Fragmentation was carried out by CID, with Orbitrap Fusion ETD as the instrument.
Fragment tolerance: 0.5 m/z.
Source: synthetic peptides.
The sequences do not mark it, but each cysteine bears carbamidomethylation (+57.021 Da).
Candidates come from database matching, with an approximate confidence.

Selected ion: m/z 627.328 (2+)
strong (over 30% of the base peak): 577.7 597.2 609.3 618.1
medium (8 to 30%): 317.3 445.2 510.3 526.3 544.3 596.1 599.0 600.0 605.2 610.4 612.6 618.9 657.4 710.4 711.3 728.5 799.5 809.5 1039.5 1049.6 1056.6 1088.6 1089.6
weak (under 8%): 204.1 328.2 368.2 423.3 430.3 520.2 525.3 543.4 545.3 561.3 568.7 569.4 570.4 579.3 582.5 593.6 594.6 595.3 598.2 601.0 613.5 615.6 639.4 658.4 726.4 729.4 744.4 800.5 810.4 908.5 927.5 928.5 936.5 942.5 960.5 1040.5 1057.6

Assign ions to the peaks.
423.3 y(3) | 510.3 y(4) | 597.2 y(5) | 710.4 y(6) | 809.5 y(7) | 908.5 y(8) | 1039.5 y(9) | 445.2 b(4) | 544.3 b(5) | 657.4 b(6) | 744.4 b(7) | 960.5 b(9) | 1088.6 b(10) | 579.3 y(5)-H2O | 328.2 b(3)-H2O | 526.3 b(5)-H2O | 639.4 b(6)-H2O | 726.4 b(7)-H2O | 942.5 b(9)-H2O | 618.1 parent-H2O²⁺ | 545.3 b(5) iso1 | 598.2 y(5) iso1 | 658.4 b(6) iso1 | 711.3 y(6) iso1 | 810.4 y(7) iso1 | 1040.5 y(9) iso1 | 1089.6 b(10) iso1

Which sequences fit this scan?
* LTMVVLSSEKM(ox) [99%]

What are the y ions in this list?
y3, y4, y5, y6, y7, y8 and y9.

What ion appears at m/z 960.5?
Identity of m/z 960.5: b(9) - the first 9 residues (LTMVVLSSE), charge 1+.

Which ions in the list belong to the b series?
b4, b5, b6, b7, b9 and b10.